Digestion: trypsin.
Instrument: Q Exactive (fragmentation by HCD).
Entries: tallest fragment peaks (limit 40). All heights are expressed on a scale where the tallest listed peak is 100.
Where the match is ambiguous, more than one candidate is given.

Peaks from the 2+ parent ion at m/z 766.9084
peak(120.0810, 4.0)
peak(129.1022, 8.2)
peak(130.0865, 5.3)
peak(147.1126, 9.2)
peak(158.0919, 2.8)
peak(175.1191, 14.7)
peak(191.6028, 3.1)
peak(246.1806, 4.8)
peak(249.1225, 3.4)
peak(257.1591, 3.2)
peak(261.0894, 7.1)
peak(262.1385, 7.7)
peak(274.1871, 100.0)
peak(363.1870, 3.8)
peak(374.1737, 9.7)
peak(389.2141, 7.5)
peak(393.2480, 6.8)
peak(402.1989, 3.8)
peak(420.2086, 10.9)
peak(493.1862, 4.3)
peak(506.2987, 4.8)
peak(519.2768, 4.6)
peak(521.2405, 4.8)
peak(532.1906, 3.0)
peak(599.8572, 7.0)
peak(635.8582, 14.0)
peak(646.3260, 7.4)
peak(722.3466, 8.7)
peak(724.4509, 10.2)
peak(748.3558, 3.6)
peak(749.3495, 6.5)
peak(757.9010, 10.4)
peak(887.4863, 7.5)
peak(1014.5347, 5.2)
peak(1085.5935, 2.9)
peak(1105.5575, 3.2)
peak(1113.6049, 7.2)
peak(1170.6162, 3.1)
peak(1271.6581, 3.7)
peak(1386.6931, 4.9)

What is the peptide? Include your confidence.
FDNLRPGTLVGTDK
Conf.: confident, 99%

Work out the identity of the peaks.
Imm-F 120.0810 | y1-H2O 129.1022 | y1-NH3 130.0865 | y1 147.1126 | y2 262.1385 | y3 363.1870 | y4-H2O 402.1989 | y4 420.2086 | y5 519.2768 | y12++ 635.8582 | b5 646.3260 | precursor-H2O++ 757.9010 | y9 887.4863 | b9 1014.5347 | b10 1113.6049 | b11 1170.6162 | b13 1386.6931

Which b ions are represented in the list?
b5, b9, b10, b11 and b13.